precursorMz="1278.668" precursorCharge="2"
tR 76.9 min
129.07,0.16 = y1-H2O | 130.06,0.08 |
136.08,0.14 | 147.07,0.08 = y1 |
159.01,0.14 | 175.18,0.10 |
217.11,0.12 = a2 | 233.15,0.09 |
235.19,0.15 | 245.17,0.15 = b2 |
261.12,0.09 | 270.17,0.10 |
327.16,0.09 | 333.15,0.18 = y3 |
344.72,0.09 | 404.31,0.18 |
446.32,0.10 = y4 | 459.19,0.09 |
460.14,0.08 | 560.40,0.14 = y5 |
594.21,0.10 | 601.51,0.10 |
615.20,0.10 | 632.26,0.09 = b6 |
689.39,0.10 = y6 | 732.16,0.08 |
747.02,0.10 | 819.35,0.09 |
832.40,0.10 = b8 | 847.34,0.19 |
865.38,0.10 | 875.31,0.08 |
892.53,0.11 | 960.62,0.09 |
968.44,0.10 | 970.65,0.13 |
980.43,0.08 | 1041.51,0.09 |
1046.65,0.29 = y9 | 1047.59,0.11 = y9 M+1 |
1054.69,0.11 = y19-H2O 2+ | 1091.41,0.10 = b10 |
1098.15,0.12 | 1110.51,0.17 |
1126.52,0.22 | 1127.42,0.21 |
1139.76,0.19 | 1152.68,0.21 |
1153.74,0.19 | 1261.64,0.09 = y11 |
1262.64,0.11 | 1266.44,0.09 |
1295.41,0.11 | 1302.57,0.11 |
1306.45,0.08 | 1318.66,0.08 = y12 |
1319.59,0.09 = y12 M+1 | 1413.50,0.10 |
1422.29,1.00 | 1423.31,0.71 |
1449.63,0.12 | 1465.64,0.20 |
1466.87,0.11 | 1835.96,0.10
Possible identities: {"MLVSSNVTMQFGSKPLFENISVK": "confident, 99%"}
Calculated mass: 2555.3128 Da
Backbone bonds with an ion: 12 of 22
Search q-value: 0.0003
Stretches of unproven order: M1-L2, V3-N6, V7-T8, M9-Q10, S13-K14, P15-F17, S21-V22

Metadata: The sample was digested using trypsin. For these measurements the instrument was Orbitrap Fusion and fragmentation was done by HCD. The fragment scans are low resolution (about ±0.5 m/z).